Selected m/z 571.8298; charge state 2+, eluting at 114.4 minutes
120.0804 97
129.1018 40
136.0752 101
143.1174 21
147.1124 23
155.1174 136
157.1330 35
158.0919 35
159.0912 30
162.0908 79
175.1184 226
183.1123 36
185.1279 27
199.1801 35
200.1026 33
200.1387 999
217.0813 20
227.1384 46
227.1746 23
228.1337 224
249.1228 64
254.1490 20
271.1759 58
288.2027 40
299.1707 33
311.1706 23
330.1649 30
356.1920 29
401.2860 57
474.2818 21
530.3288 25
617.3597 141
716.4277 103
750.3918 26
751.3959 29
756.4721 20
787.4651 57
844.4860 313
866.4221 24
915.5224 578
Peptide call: [Carbamidomethyl]-GLAGAVSELLR
Conf.: moderate
Measured neutral mass: 1141.645 Da
Fragment ions: int. LA-CO 157.1330, y1-NH3 158.0919, y1 175.1184, int. LA 185.1279, int. LL-CO 199.1801, int. AGA 200.1026, a2 200.1387, int. SE 217.0813, int. LL 227.1746, b2 228.1337, a3 271.1759, y2 288.2027, b3 299.1707, int. SEL 330.1649, b4 356.1920, y3 401.2860, y4 530.3288, y5 617.3597, y6 716.4277, y7 787.4651, y8 844.4860, y9 915.5224

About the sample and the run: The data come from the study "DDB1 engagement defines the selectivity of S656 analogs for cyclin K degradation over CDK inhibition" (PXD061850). The sample under study is from Homo sapiens. Sample conditions: strain: OCI-AML5; material: cells. Proteolysis was carried out with trypsin. MS/MS on Q Exactive HF, fragmentation by HCD.